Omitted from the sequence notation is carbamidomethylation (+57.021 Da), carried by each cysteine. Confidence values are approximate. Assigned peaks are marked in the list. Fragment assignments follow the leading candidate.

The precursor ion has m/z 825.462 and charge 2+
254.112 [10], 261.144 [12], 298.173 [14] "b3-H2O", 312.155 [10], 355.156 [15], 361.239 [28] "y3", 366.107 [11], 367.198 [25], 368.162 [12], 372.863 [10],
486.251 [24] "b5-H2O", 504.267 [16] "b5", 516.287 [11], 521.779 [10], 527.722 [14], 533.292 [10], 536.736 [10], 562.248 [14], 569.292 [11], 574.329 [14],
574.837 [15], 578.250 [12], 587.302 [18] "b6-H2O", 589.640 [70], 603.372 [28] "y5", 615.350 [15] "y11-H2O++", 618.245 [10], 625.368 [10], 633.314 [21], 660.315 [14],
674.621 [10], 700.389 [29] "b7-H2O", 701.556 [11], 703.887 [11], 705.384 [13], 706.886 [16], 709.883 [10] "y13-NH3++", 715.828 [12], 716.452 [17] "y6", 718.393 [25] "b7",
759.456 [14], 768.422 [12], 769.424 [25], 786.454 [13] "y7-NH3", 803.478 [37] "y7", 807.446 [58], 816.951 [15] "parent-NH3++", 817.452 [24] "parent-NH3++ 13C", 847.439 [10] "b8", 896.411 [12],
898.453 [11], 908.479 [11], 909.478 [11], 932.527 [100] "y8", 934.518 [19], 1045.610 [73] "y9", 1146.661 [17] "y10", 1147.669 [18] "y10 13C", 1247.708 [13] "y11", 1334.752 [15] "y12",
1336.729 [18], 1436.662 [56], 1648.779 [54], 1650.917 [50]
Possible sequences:
- LTTSTTIESIEITIK	0.99
PTMs: none; Elemental formula: C72H128N16O27; Intensity explained: 42%; Bond coverage: 9 of 14; Protein's organism: Bos taurus; Residues the ladder does not order: L1-T3, E11-I12, T13-K15

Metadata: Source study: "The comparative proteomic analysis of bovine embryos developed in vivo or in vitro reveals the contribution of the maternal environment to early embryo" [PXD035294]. Species: Bos taurus. Sample details: material: pool of 4 embryos; time: 4-6 cell stage. enzyme=trypsin. Acquired on timsTOF.